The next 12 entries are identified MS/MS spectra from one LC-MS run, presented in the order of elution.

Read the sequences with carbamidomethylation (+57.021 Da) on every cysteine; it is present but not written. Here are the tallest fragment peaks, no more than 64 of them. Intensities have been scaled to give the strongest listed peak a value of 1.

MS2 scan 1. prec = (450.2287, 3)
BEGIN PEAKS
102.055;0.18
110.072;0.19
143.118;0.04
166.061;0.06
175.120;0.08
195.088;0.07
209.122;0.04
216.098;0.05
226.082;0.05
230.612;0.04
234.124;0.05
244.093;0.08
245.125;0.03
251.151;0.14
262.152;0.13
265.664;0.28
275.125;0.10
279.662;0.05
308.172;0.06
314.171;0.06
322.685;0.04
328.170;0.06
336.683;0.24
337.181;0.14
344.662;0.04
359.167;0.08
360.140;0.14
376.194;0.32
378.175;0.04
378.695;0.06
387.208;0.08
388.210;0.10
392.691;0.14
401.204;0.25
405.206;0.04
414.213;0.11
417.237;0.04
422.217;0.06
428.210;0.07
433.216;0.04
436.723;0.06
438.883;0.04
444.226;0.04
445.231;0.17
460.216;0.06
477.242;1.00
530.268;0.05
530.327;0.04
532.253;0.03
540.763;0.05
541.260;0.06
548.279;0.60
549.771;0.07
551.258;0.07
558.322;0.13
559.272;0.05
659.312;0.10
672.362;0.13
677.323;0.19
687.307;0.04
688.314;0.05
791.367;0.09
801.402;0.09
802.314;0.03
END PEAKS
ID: IHHGINEATNSR (confident, 99%)
Share of listed intensity explained: 75%
Peak annotations:
m/z 175.120: y(1)
m/z 262.152: y(2)
m/z 376.194: y(3)
m/z 477.242: y(4)
m/z 548.279: y(5)
m/z 677.323: y(6)
m/z 791.367: y(7)
m/z 549.771: y(10)^2
m/z 251.151: b(2)
m/z 388.210: b(3)
m/z 445.231: b(4)
m/z 279.662: b(5)^2
m/z 672.362: b(6)
m/z 336.683: b(6)^2
m/z 801.402: b(7)
m/z 401.204: b(7)^2
m/z 436.723: b(8)^2
m/z 245.125: y(2)-17
m/z 359.167: y(3)-17
m/z 460.216: y(4)-17
m/z 230.612: y(4)-17^2
m/z 530.268: y(5)-18
m/z 659.312: y(6)-18
m/z 540.763: y(10)-18^2
m/z 541.260: y(10)-17^2
m/z 328.170: b(6)-17^2
m/z 392.691: b(7)-17^2
m/z 428.210: b(8)-17^2
m/z 417.237: a(4)
m/z 444.226: precursor-18^3
m/z 195.088: int. HG
m/z 216.098: int. TN
m/z 226.082: int. NE-18
m/z 244.093: int. NE
m/z 275.125: int. HH
m/z 308.172: int. HGI
m/z 422.217: int. HGIN
m/z 102.055: imm E
m/z 110.072: imm H

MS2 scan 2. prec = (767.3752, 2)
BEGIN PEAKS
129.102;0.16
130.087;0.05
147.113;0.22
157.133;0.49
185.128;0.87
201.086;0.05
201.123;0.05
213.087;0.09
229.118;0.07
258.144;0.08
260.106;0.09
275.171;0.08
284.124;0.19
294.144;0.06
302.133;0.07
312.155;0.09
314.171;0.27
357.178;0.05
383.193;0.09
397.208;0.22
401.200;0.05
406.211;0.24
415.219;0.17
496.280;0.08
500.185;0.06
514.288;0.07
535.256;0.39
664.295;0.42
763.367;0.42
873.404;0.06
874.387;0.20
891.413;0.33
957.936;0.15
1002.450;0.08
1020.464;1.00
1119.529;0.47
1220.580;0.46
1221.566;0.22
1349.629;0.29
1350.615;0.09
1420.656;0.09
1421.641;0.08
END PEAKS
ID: IAETVEQVEEMQK (confident, 99%)
Share of listed intensity explained: 89%
Peak annotations:
m/z 147.113: y(1)
m/z 275.171: y(2)
m/z 406.211: y(3)
m/z 535.256: y(4)
m/z 664.295: y(5)
m/z 763.367: y(6)
m/z 891.413: y(7)
m/z 1020.464: y(8)
m/z 1119.529: y(9)
m/z 1220.580: y(10)
m/z 1349.629: y(11)
m/z 1420.656: y(12)
m/z 185.128: b(2)
m/z 314.171: b(3)
m/z 415.219: b(4)
m/z 514.288: b(5)
m/z 129.102: y(1)-18
m/z 130.087: y(1)-17
m/z 258.144: y(2)-17
m/z 873.404: y(7)-18
m/z 874.387: y(7)-17
m/z 1002.450: y(8)-18
m/z 397.208: b(4)-18
m/z 496.280: b(5)-18
m/z 157.133: a(2)
m/z 201.086: int. AE
m/z 201.123: int. TV
m/z 229.118: int. VE
m/z 260.106: int. MQ
m/z 284.124: int. AET-18
m/z 302.133: int. AET
m/z 357.178: int. VEQ
m/z 401.200: int. AETV

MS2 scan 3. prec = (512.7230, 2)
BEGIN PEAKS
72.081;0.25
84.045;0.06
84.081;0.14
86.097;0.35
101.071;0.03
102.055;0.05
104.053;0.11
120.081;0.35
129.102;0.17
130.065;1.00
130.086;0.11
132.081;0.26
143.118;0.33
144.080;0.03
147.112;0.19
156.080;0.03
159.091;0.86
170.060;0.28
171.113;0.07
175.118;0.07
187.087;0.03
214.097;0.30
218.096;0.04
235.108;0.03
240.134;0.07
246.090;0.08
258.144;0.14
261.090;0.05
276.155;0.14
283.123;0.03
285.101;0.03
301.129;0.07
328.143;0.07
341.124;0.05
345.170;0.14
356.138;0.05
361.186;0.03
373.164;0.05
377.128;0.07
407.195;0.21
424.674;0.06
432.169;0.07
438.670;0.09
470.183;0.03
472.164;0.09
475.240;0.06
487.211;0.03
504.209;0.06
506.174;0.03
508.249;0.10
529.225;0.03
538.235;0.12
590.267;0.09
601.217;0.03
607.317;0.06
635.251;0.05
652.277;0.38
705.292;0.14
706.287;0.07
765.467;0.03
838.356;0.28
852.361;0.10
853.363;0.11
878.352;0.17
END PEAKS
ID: WWNMMEK (confident, 99%)
Share of listed intensity explained: 41%
Peak annotations:
m/z 147.112: y(1)
m/z 276.155: y(2)
m/z 407.195: y(3)
m/z 538.235: y(4)
m/z 652.277: y(5)
m/z 838.356: y(6)
m/z 373.164: b(2)
m/z 487.211: b(3)
m/z 129.102: y(1)-18
m/z 130.086: y(1)-17
m/z 258.144: y(2)-18
m/z 635.251: y(5)-17
m/z 470.183: b(3)-17
m/z 601.217: b(4)-17
m/z 345.170: a(2)
m/z 504.209: precursor-17^2
m/z 377.128: int. NMM
m/z 432.169: int. WNM
m/z 506.174: int. NMME
m/z 84.045: imm E-18
m/z 84.081: imm K-17
m/z 102.055: imm E
m/z 104.053: imm M
m/z 159.091: imm W

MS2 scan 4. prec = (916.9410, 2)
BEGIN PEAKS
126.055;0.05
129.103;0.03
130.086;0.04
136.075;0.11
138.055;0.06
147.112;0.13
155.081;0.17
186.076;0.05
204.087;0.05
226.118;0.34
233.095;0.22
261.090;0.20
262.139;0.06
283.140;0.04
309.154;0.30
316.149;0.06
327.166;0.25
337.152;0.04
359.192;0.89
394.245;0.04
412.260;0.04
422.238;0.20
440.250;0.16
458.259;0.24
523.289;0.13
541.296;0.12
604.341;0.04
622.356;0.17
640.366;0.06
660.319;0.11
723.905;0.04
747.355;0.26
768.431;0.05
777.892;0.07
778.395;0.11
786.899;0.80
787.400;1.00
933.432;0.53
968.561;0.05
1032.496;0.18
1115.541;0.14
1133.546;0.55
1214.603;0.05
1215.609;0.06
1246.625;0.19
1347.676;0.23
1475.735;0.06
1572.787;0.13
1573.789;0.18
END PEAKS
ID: MEPGATITVWSSDVPDK (confident, 99%)
Share of listed intensity explained: 82%
Peak annotations:
m/z 147.112: y(1)
m/z 262.139: y(2)
m/z 359.192: y(3)
m/z 458.259: y(4)
m/z 660.319: y(6)
m/z 747.355: y(7)
m/z 933.432: y(8)
m/z 1032.496: y(9)
m/z 1133.546: y(10)
m/z 1246.625: y(11)
m/z 1347.676: y(12)
m/z 1475.735: y(14)
m/z 1572.787: y(15)
m/z 786.899: y(15)^2
m/z 261.090: b(2)
m/z 129.103: y(1)-18
m/z 130.086: y(1)-17
m/z 440.250: y(4)-18
m/z 1115.541: y(10)-18
m/z 777.892: y(15)-18^2
m/z 233.095: a(2)
m/z 155.081: int. PG
m/z 226.118: int. PGA
m/z 327.166: int. PGAT
m/z 541.296: int. PGATIT
m/z 778.395: y(15)-18^2 M+1
m/z 787.400: y(15)^2 M+1
m/z 1573.789: y(15) M+1

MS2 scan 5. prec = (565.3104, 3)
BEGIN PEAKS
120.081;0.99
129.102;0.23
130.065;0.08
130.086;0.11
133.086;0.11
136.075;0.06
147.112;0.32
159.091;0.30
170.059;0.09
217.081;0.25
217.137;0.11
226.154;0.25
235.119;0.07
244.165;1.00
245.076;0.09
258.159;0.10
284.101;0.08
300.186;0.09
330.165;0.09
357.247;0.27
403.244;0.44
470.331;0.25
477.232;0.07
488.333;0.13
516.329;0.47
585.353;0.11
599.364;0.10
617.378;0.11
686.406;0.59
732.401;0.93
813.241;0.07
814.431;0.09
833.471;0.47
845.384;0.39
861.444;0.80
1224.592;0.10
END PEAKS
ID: RVFITDEFTDLLPK (confident, 99%)
Share of listed intensity explained: 84%
Peak annotations:
m/z 147.112: y(1)
m/z 244.165: y(2)
m/z 357.247: y(3)
m/z 470.331: y(4)
m/z 585.353: y(5)
m/z 686.406: y(6)
m/z 833.471: y(7)
m/z 403.244: b(3)
m/z 516.329: b(4)
m/z 617.378: b(5)
m/z 732.401: b(6)
m/z 861.444: b(7)
m/z 1224.592: b(10)
m/z 129.102: y(1)-18
m/z 130.086: y(1)-17
m/z 226.154: y(2)-18
m/z 120.081: b(2)-17^2
m/z 599.364: b(5)-18
m/z 300.186: b(5)-18^2
m/z 488.333: a(4)
m/z 217.081: int. TD
m/z 245.076: int. DE
m/z 330.165: int. ITD
m/z 477.232: int. FITD

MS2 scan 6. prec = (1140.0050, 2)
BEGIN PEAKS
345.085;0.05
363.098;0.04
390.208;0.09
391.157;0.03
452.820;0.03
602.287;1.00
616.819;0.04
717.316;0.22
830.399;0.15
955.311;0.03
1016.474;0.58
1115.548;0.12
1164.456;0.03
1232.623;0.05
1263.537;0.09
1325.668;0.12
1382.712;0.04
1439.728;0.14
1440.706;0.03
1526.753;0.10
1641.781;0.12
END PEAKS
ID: DSCFQDSGGPLVWLDPDTNR (confident, 99%)
Share of listed intensity explained: 94%
Peak annotations:
m/z 390.208: y(3)
m/z 602.287: y(5)
m/z 717.316: y(6)
m/z 830.399: y(7)
m/z 1016.474: y(8)
m/z 1115.548: y(9)
m/z 1325.668: y(11)
m/z 1382.712: y(12)
m/z 1439.728: y(13)
m/z 1526.753: y(14)
m/z 1641.781: y(15)
m/z 363.098: b(3)
m/z 1164.456: b(11)
m/z 1263.537: b(12)
m/z 345.085: b(3)-18
m/z 391.157: int. FQD

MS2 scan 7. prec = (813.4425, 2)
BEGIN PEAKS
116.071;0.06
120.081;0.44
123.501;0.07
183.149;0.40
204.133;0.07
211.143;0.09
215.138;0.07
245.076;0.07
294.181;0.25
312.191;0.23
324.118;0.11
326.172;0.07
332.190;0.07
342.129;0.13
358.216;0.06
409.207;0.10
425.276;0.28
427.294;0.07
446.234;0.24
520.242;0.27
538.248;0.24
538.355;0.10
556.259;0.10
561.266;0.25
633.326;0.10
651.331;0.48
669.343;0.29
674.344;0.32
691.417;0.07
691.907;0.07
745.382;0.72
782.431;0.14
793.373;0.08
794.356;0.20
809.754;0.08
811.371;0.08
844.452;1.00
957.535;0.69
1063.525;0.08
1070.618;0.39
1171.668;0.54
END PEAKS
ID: EDPITLIVALDNQGK (confident, 99%)
Share of listed intensity explained: 81%
Peak annotations:
m/z 204.133: y(2)
m/z 332.190: y(3)
m/z 446.234: y(4)
m/z 561.266: y(5)
m/z 674.344: y(6)
m/z 745.382: y(7)
m/z 844.452: y(8)
m/z 957.535: y(9)
m/z 1070.618: y(10)
m/z 1171.668: y(11)
m/z 245.076: b(2)
m/z 342.129: b(3)
m/z 556.259: b(5)
m/z 669.343: b(6)
m/z 782.431: b(7)
m/z 324.118: b(3)-18
m/z 538.248: b(5)-18
m/z 651.331: b(6)-18
m/z 183.149: int. PI-28
m/z 211.143: int. PI
m/z 215.138: int. IT
m/z 294.181: int. PIT-18
m/z 312.191: int. PIT
m/z 326.172: int. DPI
m/z 425.276: int. PITL
m/z 427.294: int. TLIV
m/z 538.355: int. PITLI

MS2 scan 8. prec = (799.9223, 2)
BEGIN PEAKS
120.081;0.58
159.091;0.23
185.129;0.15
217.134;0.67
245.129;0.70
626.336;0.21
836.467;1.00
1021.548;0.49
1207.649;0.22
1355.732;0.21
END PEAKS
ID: FPFSVGQPLAFNFK (probable, 90%)
Share of listed intensity explained: 90%
Peak annotations:
m/z 626.336: y(5)
m/z 836.467: y(7)
m/z 1021.548: y(9)
m/z 1207.649: y(11)
m/z 245.129: b(2)
m/z 217.134: a(2)
m/z 185.129: int. LA
m/z 120.081: imm F

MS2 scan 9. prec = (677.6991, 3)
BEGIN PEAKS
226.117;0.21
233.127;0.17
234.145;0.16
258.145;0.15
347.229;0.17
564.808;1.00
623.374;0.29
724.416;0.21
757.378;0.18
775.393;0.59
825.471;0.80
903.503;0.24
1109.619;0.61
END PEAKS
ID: TGVTGPYVFGGGLTTYLLSK (probable, 90%)
Share of listed intensity explained: 66%
Peak annotations:
m/z 234.145: y(2)
m/z 347.229: y(3)
m/z 623.374: y(5)
m/z 724.416: y(6)
m/z 825.471: y(7)
m/z 1109.619: y(11)
m/z 258.145: b(3)
m/z 775.393: b(8)
m/z 757.378: b(8)-18

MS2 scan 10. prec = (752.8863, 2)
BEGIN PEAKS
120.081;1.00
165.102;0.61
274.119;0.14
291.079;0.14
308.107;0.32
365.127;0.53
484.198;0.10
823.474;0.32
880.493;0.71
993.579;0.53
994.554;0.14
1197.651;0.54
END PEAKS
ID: FCGFLGPVFSFVK (probable, 90%)
Share of listed intensity explained: 78%
Peak annotations:
m/z 823.474: y(7)
m/z 880.493: y(8)
m/z 993.579: y(9)
m/z 1197.651: y(11)
m/z 308.107: b(2)
m/z 365.127: b(3)
m/z 120.081: imm F

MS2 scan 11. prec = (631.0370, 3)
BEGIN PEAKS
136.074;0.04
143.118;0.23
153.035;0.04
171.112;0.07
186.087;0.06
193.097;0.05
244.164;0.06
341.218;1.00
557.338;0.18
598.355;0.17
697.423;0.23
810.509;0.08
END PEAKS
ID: GLVDDLVGQALLVTGVPPK (probable, 90%)
Share of listed intensity explained: 86%
Peak annotations:
m/z 244.164: y(2)
m/z 341.218: y(3)
m/z 598.355: y(6)
m/z 697.423: y(7)
m/z 810.509: y(8)
m/z 171.112: b(2)
m/z 143.118: a(2)
m/z 186.087: int. GQ

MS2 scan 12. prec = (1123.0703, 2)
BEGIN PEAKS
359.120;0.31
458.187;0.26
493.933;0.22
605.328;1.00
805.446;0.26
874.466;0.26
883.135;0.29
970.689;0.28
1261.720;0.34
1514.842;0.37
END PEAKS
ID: DQDVEGSPVSEILASIPVFDK (probable, 90%)
Share of listed intensity explained: 61%
Peak annotations:
m/z 605.328: y(5)
m/z 805.446: y(7)
m/z 1514.842: y(14)
m/z 359.120: b(3)
m/z 458.187: b(4)

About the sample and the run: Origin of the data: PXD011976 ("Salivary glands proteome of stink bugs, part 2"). Source organism: Nezara viridula. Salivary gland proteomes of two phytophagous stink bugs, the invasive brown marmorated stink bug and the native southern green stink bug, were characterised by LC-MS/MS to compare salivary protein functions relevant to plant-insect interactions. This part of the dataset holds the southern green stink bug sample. Sample details: material: salivary glands; sex and stage: mature female; extract: soluble protein extract, trypsin digest. Digestion was done with trypsin. MS/MS acquired on Q Exactive Plus.